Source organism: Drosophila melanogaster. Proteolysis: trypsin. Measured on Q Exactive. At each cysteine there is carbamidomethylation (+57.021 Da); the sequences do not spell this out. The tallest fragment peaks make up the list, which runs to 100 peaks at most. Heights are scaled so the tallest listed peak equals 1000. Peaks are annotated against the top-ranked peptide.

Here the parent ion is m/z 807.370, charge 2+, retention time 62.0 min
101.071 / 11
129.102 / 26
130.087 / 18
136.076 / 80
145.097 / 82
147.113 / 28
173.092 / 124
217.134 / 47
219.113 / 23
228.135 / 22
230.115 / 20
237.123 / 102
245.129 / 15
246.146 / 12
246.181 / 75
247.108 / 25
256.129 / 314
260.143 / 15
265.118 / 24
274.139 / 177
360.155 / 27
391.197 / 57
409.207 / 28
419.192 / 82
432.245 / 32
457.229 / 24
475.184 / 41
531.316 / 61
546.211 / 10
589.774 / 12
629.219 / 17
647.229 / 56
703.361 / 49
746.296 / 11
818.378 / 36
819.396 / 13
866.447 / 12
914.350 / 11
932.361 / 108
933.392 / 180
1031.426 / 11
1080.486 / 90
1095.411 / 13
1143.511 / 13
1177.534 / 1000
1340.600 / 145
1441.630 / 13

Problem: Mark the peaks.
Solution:
  147.11 y1 +K
  246.18 y2 +V
  432.25 y4 +AD
  531.32 y5 +V
  703.36 y7 +GD
  1080.49 y10 +FDD
  1177.53 y11 +P
  1340.60 y12 +Y
  173.09 b2 +TA
  274.14 b3 +T
  129.10 y1-H2O
  130.09 y1-NH3
  256.13 b3-H2O
  419.19 b4-H2O
  145.10 a2
  246.15 a3
  217.13 internal-PF-CO
  237.12 internal-TY-CO
  245.13 internal-PF
  247.11 internal-TY-H2O
  265.12 internal-TY
  360.16 internal-PFD
  475.18 internal-PFDD
  647.23 internal-PFDDGD
  136.08 Y immonium

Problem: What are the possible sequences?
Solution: TATYPFDDGDVADVK
Assignment confidence: 99%

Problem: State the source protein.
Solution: ABC transporter domain-containing protein (Dmel\CG1801, Q9VRG5), residues 1275 to 1289; the same sequence is also encoded elsewhere (other genes: 1).